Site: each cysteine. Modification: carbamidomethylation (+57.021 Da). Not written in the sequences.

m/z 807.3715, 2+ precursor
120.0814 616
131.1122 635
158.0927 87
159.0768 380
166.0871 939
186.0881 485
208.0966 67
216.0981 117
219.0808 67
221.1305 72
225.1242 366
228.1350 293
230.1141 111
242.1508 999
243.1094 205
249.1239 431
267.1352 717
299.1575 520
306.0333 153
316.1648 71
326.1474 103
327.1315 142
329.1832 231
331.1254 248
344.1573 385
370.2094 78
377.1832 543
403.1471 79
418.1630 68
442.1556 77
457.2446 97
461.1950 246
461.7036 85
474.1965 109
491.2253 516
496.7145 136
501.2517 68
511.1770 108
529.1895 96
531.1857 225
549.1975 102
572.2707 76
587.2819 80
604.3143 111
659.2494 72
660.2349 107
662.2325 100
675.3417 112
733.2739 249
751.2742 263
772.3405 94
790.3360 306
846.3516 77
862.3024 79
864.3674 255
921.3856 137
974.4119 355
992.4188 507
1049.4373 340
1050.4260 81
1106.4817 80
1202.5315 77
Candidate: IQSGADSMMALNAGTF (very strong)
Modifications: none
Molecular formula: C67H108N18O24S2
Mass error: +3.7 ppm
Matched intensity: 65%
Cleavages seen: 9 of 15
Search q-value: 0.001
Protein match: 3-methylmercaptopropionyl-CoA dehydrogenase (BruAb2_0437, Q578S3)
Residues: 582-597
Organism: Brucella abortus
Measured neutral mass: 1612.728 Da
Ions assigned:
120.0814 616 imm. F
131.1122 635 unassigned
158.0927 87 int. NA-CO
159.0768 380 int. GT
166.0871 939 y1
186.0881 485 int. NA
208.0966 67 unassigned
216.0981 117 int. QS
219.0808 67 int. SM
221.1305 72 unassigned
225.1242 366 b2-NH3
228.1350 293 int. LN
230.1141 111 int. AGT
242.1508 999 b2
243.1094 205 int. NAG
249.1239 431 y2-H2O
267.1352 717 y2
299.1575 520 unassigned
306.0333 153 unassigned
316.1648 71 unassigned
326.1474 103 unassigned
327.1315 142 unassigned
329.1832 231 b3
331.1254 248 int. SGAD
344.1573 385 int. QSGA
370.2094 78 int. ALNA
377.1832 543 y4-H2O
403.1471 79 unassigned
418.1630 68 unassigned
442.1556 77 unassigned
457.2446 97 b5
461.1950 246 unassigned
461.7036 85 unassigned
474.1965 109 unassigned
491.2253 516 y5-H2O
496.7145 136 unassigned
501.2517 68 unassigned
511.1770 108 unassigned
529.1895 96 unassigned
531.1857 225 unassigned
549.1975 102 unassigned
572.2707 76 b6
587.2819 80 unassigned
604.3143 111 y6-H2O
659.2494 72 unassigned
660.2349 107 unassigned
662.2325 100 unassigned
675.3417 112 unassigned
733.2739 249 unassigned
751.2742 263 unassigned
772.3405 94 b8-H2O
790.3360 306 b8
846.3516 77 unassigned
862.3024 79 unassigned
864.3674 255 unassigned
921.3856 137 b9
974.4119 355 b10-H2O
992.4188 507 b10
1049.4373 340 unassigned
1050.4260 81 unassigned
1106.4817 80 unassigned
1202.5315 77 b12-NH3

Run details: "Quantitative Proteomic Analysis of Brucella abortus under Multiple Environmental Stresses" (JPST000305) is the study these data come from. organism=Brucella abortus. Experimental condition: strain: 104-M; material: cells. Digestion enzyme: trypsin. The mass spectrometer used for acquisition was Q Exactive.